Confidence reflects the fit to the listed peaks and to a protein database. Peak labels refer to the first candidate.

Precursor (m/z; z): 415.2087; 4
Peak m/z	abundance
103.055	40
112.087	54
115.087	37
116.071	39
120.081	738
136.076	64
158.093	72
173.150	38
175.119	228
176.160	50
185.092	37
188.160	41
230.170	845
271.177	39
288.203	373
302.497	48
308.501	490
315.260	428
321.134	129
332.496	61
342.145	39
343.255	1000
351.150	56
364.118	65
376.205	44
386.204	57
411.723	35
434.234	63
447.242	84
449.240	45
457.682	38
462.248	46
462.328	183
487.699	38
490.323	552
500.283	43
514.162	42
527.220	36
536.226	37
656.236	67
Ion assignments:
  175.119 y1
  288.203 y2
  500.283 y4
  487.699 y8^2+
  536.226 y9^2+
  343.255 b1
  490.323 b2
  158.093 y1-NH3
  271.177 y2-NH3
  386.204 y3-NH3
  527.220 y9-H2O^2+
  315.260 a1
  462.328 a2
  185.092 int. PS
  112.087 R-NH3 immonium
  120.081 F immonium
  136.076 Y immonium
  230.170 intact tag
Sequence: [TMT6plex]-LFPPSADYPDLR + a calcium ion in place of two protons (+37.947 Da) (site open) (probable, 90%)

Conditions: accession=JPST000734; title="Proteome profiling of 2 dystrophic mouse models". The sample under study is from Mus musculus. Recorded for this sample: strain: C57BL/6 background; material: tibialis anterior muscle; health: mixed: healthy and Duchenne muscular dystrophy models; time: 80 weeks of age; multiplexed genotypes: wild type, mdx, mdx52 (3 mice each); fraction: IEF fraction 27. Digestion enzyme: trypsin. Instrument used: Q Exactive. Fragmentation used: HCD.